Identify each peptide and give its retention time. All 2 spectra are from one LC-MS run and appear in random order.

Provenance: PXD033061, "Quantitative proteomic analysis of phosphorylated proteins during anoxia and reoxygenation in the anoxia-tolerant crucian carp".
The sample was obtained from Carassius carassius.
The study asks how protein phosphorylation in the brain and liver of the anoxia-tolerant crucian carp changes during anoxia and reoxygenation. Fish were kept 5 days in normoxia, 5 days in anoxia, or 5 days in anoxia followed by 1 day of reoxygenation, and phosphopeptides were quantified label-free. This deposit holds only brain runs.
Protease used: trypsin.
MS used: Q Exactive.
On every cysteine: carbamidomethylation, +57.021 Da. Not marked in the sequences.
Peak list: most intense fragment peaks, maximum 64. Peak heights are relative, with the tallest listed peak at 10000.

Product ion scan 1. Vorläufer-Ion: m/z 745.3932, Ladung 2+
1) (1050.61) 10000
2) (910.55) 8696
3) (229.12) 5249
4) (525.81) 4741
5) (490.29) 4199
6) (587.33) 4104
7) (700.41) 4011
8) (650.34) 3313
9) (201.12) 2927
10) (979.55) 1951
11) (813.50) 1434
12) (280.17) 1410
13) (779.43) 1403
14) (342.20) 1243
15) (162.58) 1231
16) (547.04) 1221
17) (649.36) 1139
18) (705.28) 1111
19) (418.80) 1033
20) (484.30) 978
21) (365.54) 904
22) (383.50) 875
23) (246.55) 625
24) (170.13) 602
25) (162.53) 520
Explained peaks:
201.12  a2
229.12  b2
342.20  b3
490.29  y9-H3PO4 2+
525.81  y10-H3PO4 2+
587.33  y5
700.41  y6
813.50  y7
910.55  y8
979.55  y9-H3PO4
1050.61  y10-H3PO4
Peptide: DLLAS[Phospho]PLIQNVAR, 99%
RT (min): 138.2

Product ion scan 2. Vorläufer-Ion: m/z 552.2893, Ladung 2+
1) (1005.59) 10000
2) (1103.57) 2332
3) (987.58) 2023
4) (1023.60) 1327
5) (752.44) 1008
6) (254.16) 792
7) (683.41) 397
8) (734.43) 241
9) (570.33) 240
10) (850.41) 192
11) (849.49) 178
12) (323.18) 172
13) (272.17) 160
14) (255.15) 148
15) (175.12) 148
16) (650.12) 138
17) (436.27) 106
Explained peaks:
175.12  y1
254.16  b2
255.15  y2-NH3
272.17  y2
323.18  b3-H3PO4
436.27  b4-H3PO4
570.33  y6
683.41  y7
734.43  b8-H3PO4
752.44  y8-H3PO4
849.49  y9-H3PO4
850.41  y8
1103.57  parent
Peptide: RPS[Phospho]LGAVAPR, 99%
RT (min): 35.7